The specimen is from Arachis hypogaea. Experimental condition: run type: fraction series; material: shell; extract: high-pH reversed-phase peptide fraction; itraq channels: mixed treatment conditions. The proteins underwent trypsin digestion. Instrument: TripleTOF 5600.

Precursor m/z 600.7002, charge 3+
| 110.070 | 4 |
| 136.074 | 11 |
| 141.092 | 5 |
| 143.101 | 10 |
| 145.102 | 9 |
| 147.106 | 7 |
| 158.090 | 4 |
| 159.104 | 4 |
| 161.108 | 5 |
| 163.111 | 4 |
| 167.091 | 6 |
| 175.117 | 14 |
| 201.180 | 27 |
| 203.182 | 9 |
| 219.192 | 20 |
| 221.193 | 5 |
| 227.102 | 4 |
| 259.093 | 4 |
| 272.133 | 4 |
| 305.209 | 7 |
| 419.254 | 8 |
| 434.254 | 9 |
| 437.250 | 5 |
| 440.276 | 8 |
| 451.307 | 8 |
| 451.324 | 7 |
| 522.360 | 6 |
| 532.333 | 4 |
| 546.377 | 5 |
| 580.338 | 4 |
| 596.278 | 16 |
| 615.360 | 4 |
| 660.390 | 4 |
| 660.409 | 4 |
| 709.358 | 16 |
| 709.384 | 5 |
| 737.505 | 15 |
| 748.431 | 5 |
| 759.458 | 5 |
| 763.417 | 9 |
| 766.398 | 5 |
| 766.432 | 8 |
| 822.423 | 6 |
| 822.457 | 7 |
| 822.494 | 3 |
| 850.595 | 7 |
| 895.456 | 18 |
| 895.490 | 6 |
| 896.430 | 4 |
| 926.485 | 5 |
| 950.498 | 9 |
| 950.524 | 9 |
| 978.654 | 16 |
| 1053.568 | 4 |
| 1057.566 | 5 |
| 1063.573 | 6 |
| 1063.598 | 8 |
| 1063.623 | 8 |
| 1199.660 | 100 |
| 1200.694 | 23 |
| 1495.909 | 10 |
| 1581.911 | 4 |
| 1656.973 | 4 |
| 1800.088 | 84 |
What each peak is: Y immonium = 136.074, y1-NH3 = 158.090, y1 = 175.117, y3-NH3 = 272.133, b4++ = 546.377, y6 = 596.278, y7 = 709.358, b1 = 737.505, y8 = 822.457, b2 = 850.595, y9 = 950.498, b3 = 978.654, y10 = 1063.598, p = 1800.088
Ranking:
1. [iTRAQ8plex]-K[iTRAQ8plex]IQIIGSYGGR (99%)
Modifications: an iTRAQ 8-plex tag on the N-terminus and an iTRAQ 8-plex tag on K1; Elemental formula: C67[13C]14H138N22[15N]2O21; Calculated mass: 1799.0879 Da; Intensity explained: 32%; Bonds covered: 6 of 10; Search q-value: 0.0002; Order not shown by the fragments: G6-G10